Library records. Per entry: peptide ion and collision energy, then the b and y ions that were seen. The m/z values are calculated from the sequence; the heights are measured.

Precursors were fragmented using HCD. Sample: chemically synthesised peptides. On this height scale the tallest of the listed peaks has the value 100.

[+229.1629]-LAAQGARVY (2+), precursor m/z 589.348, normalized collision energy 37
1. (182.081;13) y1+
2. (281.150;10) y2+
3. (343.254;50) b1+
4. (414.291;45) b2+
5. (437.251;6) y3+
6. (449.277;84) b7++
7. (485.328;54) b3+
8. (498.811;10) b8++
9. (565.309;17) y5+
10. (613.387;46) b4+
11. (670.409;60) b5+
12. (693.368;14) y6+
13. (741.446;40) b6+
14. (764.405;35) y7+
15. (835.442;100) y8+

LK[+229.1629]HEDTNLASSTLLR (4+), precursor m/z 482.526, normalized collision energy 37
1. (175.119;26) y1+
2. (288.203;14) y2+
3. (304.708;9) b3++
4. (369.229;16) b4++
5. (401.287;13) y3+
6. (426.742;26) b5++
7. (471.349;20) b2+
8. (477.266;23) b6++
9. (502.335;17) y4+
10. (534.288;100) b7++
11. (589.367;23) y5+
12. (590.830;36) b8++
13. (605.337;6) y14+++
14. (608.408;6) b3+
15. (626.348;6) b9++
16. (676.399;67) y6+
17. (747.436;13) y7+
18. (852.478;2) b5+

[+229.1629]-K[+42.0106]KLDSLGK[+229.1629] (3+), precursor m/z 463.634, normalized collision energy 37
1. (264.689;8) b2++
2. (273.694;2) y3++
3. (321.231;15) b3++
4. (376.276;14) y1+
5. (378.744;8) b4++
6. (422.260;3) b5++
7. (433.297;100) y2+
8. (528.371;33) b2+
9. (546.381;19) y3+
10. (633.413;23) y4+
11. (641.455;4) b3+
12. (748.440;10) y5+
13. (756.482;5) b4+
14. (843.514;4) b5+
15. (861.524;2) y6+

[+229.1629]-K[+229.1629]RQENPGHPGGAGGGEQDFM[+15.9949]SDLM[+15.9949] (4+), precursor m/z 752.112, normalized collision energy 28
1. (166.053;62) y1+
2. (279.137;35) y2+
3. (394.164;5) y3+
4. (469.274;2) b8+++
5. (481.196;9) y4+
6. (500.819;3) b4++
7. (520.632;1) b10+++
8. (539.639;2) b11+++
9. (557.840;6) b5++
10. (563.318;4) b12+++
11. (582.325;2) b13+++
12. (601.332;3) b14+++
13. (620.339;5) b15+++
14. (628.232;4) y5+
15. (634.877;3) b7++
16. (663.354;19) b16+++
17. (703.407;54) b8++
18. (706.040;22) b17+++
19. (744.382;100) b18+++
20. (775.300;2) y6+
21. (780.444;2) b10++
22. (793.405;49) b19+++
23. (808.955;1) b11++
24. (842.417;31) b20+++
25. (844.473;4) b12++
26. (871.427;7) b21+++
27. (872.984;2) b13++
28. (901.495;1) b14++
29. (909.770;83) b22+++
30. (930.005;1) b15++
31. (947.464;20) b23+++
32. (994.527;3) b16++
33. (1058.556;2) b17++
34. (1116.070;5) b18++
35. (1189.604;2) b19++

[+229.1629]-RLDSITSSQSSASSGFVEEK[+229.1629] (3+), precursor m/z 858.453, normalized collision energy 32
1. (307.695;22) b3++
2. (376.276;51) y1+
3. (505.318;65) y2+
4. (609.338;58) b9++
5. (614.382;22) b3+
6. (634.361;100) y3+
7. (652.854;45) b10++
8. (696.370;56) b11++
9. (731.889;62) b12++
10. (733.429;84) y4+
11. (775.405;39) b13++
12. (818.921;19) b14++
13. (847.431;59) b15++
14. (880.498;34) y5+
15. (920.966;33) b16++
16. (937.519;50) y6+
17. (970.500;19) b17++
18. (1024.551;39) y7+
19. (1035.021;17) b18++
20. (1111.583;42) y8+
21. (1182.620;23) y9+

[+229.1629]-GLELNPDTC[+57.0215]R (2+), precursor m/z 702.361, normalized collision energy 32
1. (175.119;45) y1+
2. (287.192;11) b1+
3. (335.150;5) y2+
4. (400.276;13) b2+
5. (436.197;100) y3+
6. (529.318;38) b3+
7. (551.224;2) y4+
8. (642.402;25) b4+
9. (648.277;18) y5+
10. (756.445;65) b5+
11. (762.320;10) y6+
12. (853.498;3) b6+
13. (875.404;20) y7+
14. (968.525;67) b7+
15. (1004.447;11) y8+
16. (1069.573;7) b8+
17. (1117.531;6) y9+
18. (1229.603;10) b9+

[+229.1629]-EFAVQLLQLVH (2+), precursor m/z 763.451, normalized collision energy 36
1. (156.077;100) y1+
2. (255.145;26) y2+
3. (359.213;8) b1+
4. (368.229;7) y3+
5. (496.288;2) y4+
6. (506.281;8) b2+
7. (577.318;28) b3+
8. (609.372;1) y5+
9. (676.387;29) b4+
10. (804.445;64) b5+
11. (917.529;43) b6+
12. (1030.613;21) b7+
13. (1158.672;14) b8+
14. (1271.756;4) b9+
15. (1370.824;1) b10+

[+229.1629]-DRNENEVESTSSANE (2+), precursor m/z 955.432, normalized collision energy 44
1. (148.060;12) y1+
2. (262.103;21) y2+
3. (345.197;35) b1+
4. (501.298;12) b2+
5. (543.773;45) b7++
6. (608.294;100) b8++
7. (615.341;8) b3+
8. (651.810;35) b9++
9. (702.334;9) b10++
10. (744.384;15) b4+
11. (745.850;8) b11++
12. (858.427;14) b5+
13. (987.469;41) b6+
14. (1086.538;9) b7+
15. (1215.580;18) b8+

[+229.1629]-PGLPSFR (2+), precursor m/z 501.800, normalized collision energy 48
1. (175.119;91) y1+
2. (310.182;2) y5++
3. (322.187;15) y2+
4. (327.223;3) b1+
5. (384.244;88) b2+
6. (409.219;3) y3+
7. (497.328;100) b3+
8. (506.272;35) y4+
9. (594.381;3) b4+
10. (619.356;5) y5+
11. (676.378;11) y6+
12. (681.413;13) b5+

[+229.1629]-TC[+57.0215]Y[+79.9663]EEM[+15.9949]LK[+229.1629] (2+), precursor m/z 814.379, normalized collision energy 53
1. (331.218;100) b1+
2. (376.276;92) y1+
3. (489.360;37) y2+
4. (491.249;97) b2+
5. (734.278;23) b3+
6. (863.321;26) b4+
7. (992.363;19) b5+

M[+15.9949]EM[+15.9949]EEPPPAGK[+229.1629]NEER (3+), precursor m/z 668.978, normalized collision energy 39
1. (175.119;16) y1+
2. (277.085;18) b2+
3. (304.162;8) y2+
4. (424.121;9) b3+
5. (481.267;3) y6++
6. (553.163;5) b4+
7. (565.312;27) y8++
8. (613.838;61) y9++
9. (662.365;100) y10++
10. (726.886;10) y11++
11. (791.407;8) y12++
12. (1129.616;8) y8+
13. (1226.669;7) y9+

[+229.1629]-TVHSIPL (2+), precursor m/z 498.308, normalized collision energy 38
1. (132.102;1) y1+
2. (229.155;100) y2+
3. (327.692;31) b4++
4. (331.218;6) b1+
5. (384.234;2) b5++
6. (430.286;18) b2+
7. (567.345;16) b3+
8. (654.377;48) b4+
9. (767.461;13) b5+